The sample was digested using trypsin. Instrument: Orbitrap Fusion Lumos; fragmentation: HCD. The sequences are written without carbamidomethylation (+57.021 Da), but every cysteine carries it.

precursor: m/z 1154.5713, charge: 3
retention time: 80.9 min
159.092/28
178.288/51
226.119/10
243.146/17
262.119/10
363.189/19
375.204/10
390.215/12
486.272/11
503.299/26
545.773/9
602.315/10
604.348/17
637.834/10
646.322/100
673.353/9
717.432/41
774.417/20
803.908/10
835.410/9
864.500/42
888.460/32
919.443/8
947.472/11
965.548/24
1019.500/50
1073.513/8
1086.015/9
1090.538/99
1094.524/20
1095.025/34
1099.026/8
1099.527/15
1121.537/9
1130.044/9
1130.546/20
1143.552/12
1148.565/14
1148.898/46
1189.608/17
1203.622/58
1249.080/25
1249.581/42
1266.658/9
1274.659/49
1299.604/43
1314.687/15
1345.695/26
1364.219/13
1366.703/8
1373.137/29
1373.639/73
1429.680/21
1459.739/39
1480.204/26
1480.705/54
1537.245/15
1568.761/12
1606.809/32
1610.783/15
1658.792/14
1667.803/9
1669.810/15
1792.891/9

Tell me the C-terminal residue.
Lysine [K].

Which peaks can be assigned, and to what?
y3 (363.19); y5 (646.32); y6 (774.42); y7 (888.46); y8 (1019.50); y9 (1090.54); y9^2+ (545.77); y10 (1203.62); y10^2+ (602.32); y11 (1274.66); y11^2+ (637.83); y12 (1345.70); y12^2+ (673.35); y13 (1459.74); y14 (1606.81); y14^2+ (803.91); y15 (1792.89); y16^2+ (947.47); y19^2+ (1099.03); y22^2+ (1249.08); y23^2+ (1299.60); y24^2+ (1373.14); y25^2+ (1429.68); y26^2+ (1480.20); b2 (243.15); b3 (390.22); b4 (503.30); b5 (604.35); b6 (717.43); b7 (864.50); b8 (965.55); b12 (1366.70); b14 (1568.76); b15 (1669.81); b15^2+ (835.41); b19^2+ (1094.52); b20^2+ (1130.04); y9-NH3 (1073.51); y29-NH3^2+ (1658.79); b2-NH3 (226.12); b4-NH3 (486.27); b16-H2O^2+ (919.44); b19-NH3^2+ (1086.02); b20-NH3^2+ (1121.54); prec-H2O^3+ (1148.57); prec-NH3^3+ (1148.90); internal NF (262.12); internal NFI (375.20); W immonium (159.09); b19^2+ M+1 (1095.03); y19^2+ M+1 (1099.53); b20^2+ M+1 (1130.55); y22^2+ M+1 (1249.58); y24^2+ M+1 (1373.64); y26^2+ M+1 (1480.71)

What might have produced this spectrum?
KNFITLFTGNETSDTWFNAAIAMNKPWSEK (99%)

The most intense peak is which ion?
mz=646.322; ion=y5; description=the last 5 residues (PWSEK), charge 1+